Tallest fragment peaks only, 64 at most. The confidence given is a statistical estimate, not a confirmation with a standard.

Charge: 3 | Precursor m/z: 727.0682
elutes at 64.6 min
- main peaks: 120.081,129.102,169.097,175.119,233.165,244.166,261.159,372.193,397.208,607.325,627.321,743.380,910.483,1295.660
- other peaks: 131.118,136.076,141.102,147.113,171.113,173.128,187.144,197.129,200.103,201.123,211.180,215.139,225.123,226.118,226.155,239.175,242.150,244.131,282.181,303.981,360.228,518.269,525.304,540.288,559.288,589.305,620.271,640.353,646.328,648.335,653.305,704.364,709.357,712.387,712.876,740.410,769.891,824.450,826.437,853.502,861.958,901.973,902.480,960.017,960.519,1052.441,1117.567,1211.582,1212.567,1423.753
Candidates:
1) LFVPALDKPETDLLSHLDR | 99%
Modified residues: none
Explained intensity: 61%
Backbone bonds with an ion: 11 of 18
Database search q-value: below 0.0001
Organism: Homo sapiens
Stretches of unproven order: L1-F2, P9-L13, H16-D18
Peak assignments:
immonium F: 120.08
int. PA-CO: 141.10
int. PA: 169.10
int. LS-CO: 173.13
y1: 175.12
int. VP: 197.13
int. LS: 201.12
int. KP: 226.16
a2: 233.17
int. DK: 244.13
b2: 261.16
int. PAL: 282.18
b3: 360.23
int. PALD: 397.21
int. PALDK: 525.30
y4: 540.29
y16^3+: 607.33
y5: 627.32
y11^2+: 648.34
y12^2+: 712.39
y6: 740.41
y13^2+: 769.89
y14^2+: 826.44
y15^2+: 861.96
y16-NH3^2+: 901.97
y16-NH3^2+ iso1: 902.48
y16^2+: 910.48
y17^2+: 960.02
y17^2+ iso1: 960.52
y11: 1295.66
y12: 1423.75

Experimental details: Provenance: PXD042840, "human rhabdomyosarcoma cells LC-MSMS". The material is from Homo sapiens. Experimental condition: run type: blank. Proteins were cut into peptides with trypsin. Mass spectrometer Q Exactive HF, fragmentation HCD.